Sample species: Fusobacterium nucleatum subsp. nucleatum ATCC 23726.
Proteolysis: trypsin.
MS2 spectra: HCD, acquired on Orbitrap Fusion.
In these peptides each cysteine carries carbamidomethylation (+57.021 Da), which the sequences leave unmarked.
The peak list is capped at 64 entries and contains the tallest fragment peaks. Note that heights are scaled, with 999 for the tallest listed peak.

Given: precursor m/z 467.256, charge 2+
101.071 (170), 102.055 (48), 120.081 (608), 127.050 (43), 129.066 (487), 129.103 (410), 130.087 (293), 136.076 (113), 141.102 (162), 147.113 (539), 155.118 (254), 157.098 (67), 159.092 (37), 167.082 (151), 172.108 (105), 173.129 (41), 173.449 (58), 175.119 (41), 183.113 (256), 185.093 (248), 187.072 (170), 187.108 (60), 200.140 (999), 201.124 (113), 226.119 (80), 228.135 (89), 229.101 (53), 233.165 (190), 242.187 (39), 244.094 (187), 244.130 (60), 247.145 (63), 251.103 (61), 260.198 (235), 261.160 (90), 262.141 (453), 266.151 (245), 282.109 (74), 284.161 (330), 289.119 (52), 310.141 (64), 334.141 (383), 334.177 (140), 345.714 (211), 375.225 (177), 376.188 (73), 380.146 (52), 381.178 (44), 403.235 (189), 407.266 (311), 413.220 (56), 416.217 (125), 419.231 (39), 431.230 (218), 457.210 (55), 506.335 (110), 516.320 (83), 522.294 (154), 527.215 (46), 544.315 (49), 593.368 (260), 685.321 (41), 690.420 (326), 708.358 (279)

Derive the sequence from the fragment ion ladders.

The 2+ precursor at m/z 467.256 corresponds to a neutral mass of 932.497 Da.

We read the y series from the C-terminus, starting from water plus a proton (19.018):
y1 147.113: +128.095 = K
y2 260.198: +113.085 = L/I
y3 407.266: +147.068 = F
y4 506.335: +99.069 = V
y5 593.368: +87.033 = S
y6 690.420: +97.052 = P
Beyond the last y ion, up to the whole peptide (MH+): 243.08 = a gap that could be D + Q, or E + N, or G + W

The b ladder begins at 1.007 (a proton) and is read from the N-terminus:
b ion 129.066: +128.059 = a gap that could be Q, or A + G
b ion 244.094: +115.028 = D

Combined: <128.059>DPSVFLK. These steps give only the mass of each gap. Mass does not tell L from I, so L stands for either.

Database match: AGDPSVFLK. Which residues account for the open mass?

Gap 128.059 -> AG (128.059)
Its calculated mass is 932.497 Da, and the precursor gives 932.497.

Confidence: firm
Fragment matches:
| m/z | ion |
|---|---|
| 147.113 | y1 |
| 260.198 | y2 |
| 407.266 | y3 |
| 506.335 | y4 |
| 593.368 | y5 |
| 690.420 | y6 |
| 345.714 | y6^2 |
| 129.066 | b2 |
| 244.094 | b3 |
| 129.103 | y1-H2O |
| 130.087 | y1-NH3 |
| 242.187 | y2-H2O |
| 101.071 | a2 |
| 266.151 | internal PSV-H2O |
| 284.161 | internal PSV |
| 334.177 | internal SVF |
| 431.230 | internal PSVF |
| 544.315 | internal PSVFL |
| 120.081 | imm F |